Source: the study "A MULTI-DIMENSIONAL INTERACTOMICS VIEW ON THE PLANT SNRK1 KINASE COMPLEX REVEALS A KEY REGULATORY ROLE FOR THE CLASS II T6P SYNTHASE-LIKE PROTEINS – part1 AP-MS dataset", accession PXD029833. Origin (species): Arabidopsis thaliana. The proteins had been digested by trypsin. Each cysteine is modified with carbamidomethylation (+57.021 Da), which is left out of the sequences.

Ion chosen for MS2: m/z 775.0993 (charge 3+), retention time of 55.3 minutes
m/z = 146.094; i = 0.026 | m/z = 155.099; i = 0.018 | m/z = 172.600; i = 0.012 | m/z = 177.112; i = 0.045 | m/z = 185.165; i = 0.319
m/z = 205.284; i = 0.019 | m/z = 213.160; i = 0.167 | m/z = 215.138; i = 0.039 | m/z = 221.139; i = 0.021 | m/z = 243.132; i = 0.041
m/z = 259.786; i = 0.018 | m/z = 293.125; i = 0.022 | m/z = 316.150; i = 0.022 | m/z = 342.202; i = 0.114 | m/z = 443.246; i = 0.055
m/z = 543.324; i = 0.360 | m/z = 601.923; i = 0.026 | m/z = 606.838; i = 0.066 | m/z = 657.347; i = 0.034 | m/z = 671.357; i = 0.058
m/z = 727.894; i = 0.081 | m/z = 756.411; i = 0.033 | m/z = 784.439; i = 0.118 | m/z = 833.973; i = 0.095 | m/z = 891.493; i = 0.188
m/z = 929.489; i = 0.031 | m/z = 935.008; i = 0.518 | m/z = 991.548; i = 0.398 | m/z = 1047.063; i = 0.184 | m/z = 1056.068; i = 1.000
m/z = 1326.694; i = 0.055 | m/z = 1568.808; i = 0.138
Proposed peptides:
* VIELSDVILEVLDARDPLGTR, probability 99%
Monoisotopic mass: 2322.2795 Da | Error: -1.5 ppm | Share of listed intensity explained: 90% | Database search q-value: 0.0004 | Precursor neutral mass: 2322.276 Da
Matched peaks:
| m/z | ion |
|---|---|
| 1056.068 | y_19(2+) |
| 935.008 | y_17(2+) |
| 991.548 | y_18(2+) |
| 543.324 | y_5 |
| 185.165 | a_2 |
| 891.493 | y_16(2+) |
| 1047.063 | y_19-H2O(2+) |
| 213.160 | b_2 |
| 784.439 | y_14(2+) |
| 342.202 | b_3 |
| 833.973 | y_15(2+) |
| 727.894 | y_13(2+) |
| 606.838 | y_11(2+) |
| 671.357 | y_12(2+) |
| 443.246 | y_8(2+) |
| 243.132 | IE internal |
| 215.138 | IE-CO internal |
| 657.347 | b_6 |
| 756.411 | b_7 |
| 316.150 | LSD internal |